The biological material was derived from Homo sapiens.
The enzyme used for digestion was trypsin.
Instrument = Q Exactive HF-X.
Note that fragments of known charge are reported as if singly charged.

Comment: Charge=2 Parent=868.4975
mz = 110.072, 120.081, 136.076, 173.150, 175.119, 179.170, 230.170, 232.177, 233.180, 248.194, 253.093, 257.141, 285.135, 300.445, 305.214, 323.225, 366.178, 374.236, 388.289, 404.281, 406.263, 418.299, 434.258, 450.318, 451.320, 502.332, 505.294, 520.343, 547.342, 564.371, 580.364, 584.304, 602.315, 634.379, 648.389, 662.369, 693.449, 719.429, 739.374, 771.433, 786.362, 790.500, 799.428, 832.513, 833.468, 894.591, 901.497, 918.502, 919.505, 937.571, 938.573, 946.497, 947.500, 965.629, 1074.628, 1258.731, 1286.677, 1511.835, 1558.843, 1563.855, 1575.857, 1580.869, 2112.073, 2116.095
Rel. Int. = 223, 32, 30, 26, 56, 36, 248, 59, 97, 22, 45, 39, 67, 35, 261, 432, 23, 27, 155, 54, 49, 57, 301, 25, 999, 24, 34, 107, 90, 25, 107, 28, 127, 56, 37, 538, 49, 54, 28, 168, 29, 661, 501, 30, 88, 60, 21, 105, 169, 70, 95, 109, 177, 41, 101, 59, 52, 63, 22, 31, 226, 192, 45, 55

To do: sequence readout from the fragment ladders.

The precursor, m/z 868.4975 with charge state 2+, has neutral mass 1734.980 Da.

y ladder, read from the C-terminal end, beginning with water plus a proton (19.018):
y1 451.320: +432.302 = K(+304.21)
y2 580.364: +129.044 = E
y3 693.449: +113.085 = L/I
y4 790.500: +97.051 = P
y5 937.571: +147.071 = F
y6 1074.628: +137.057 = H
The whole peptide (MH+) lies 661.36 above the last y ion, matching a gap that this step does not resolve

The b ladder begins at 1.007 (a proton) and is read from the N-terminus:
b1 434.258: +433.251 = E with the terminal +304.21
b2 547.342: +113.084 = L/I
b3 662.369: +115.027 = D
b4 799.428: +137.059 = H
b5 946.497: +147.069 = F

So the match is (tmtpro)-ELDHFPLEK(tmtpro), and its mass works out to 1734.980 Da. The ladders do not distinguish L from I.

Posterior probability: 99%
Annotated peaks:
110.072 imm H
120.081 imm F
253.093 internal DH
257.141 internal HF-CO
285.135 internal HF
305.214 cleaved tag
366.178 internal LDH
406.263 a1
434.258 b1
451.320 y1
547.342 b2
580.364 y2
634.379 a3
662.369 b3
693.449 y3
771.433 a4
790.500 y4
799.428 b4
918.502 a5
937.571 y5
946.497 b5
1074.628 y6